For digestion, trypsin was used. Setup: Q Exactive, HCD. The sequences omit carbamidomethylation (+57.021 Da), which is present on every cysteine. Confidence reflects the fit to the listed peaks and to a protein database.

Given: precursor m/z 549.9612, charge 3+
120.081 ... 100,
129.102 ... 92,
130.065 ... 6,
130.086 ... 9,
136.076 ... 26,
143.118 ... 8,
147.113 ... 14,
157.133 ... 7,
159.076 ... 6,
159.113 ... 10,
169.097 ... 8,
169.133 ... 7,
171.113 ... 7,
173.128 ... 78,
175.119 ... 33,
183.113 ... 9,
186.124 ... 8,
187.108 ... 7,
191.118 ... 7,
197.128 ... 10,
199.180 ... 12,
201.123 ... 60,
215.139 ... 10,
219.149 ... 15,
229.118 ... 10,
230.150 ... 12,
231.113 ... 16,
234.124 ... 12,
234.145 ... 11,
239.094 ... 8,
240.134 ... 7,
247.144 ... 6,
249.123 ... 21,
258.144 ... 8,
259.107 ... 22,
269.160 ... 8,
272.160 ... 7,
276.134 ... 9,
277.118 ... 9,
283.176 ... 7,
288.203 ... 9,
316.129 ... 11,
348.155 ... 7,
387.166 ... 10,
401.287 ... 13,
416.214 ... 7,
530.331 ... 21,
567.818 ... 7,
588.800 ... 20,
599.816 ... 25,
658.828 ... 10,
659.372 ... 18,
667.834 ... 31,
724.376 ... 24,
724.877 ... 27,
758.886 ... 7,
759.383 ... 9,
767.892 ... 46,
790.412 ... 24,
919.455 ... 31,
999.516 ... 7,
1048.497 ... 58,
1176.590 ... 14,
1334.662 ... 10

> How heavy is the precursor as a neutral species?
Evaluating 3 × (m/z − 1.00728) gives 1646.862 Da.

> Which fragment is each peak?
175.119  y1
288.203  y2
401.287  y3
530.331  y4
659.372  y5
790.412  y6
919.455  y7
1048.497  y8
1176.590  y9
588.800  y9^2
1334.662  y11
667.834  y11^2
724.376  y12^2
767.892  y13^2
201.123  b2
658.828  y11-H2O^2
758.886  y13-H2O^2
759.383  y13-NH3^2
183.113  b2-H2O
173.128  a2
143.118  int. IG-CO
159.076  int. GT
171.113  int. IG
230.150  int. TK
240.134  int. KE-H2O
258.144  int. KE
272.160  int. IGT
416.214  int. GTKE
724.877  y12^2 iso1

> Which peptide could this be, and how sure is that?
ISIGTKEEMEELIR, firm

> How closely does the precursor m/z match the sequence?
Computed m/z 549.9589, giving +4.2 ppm error.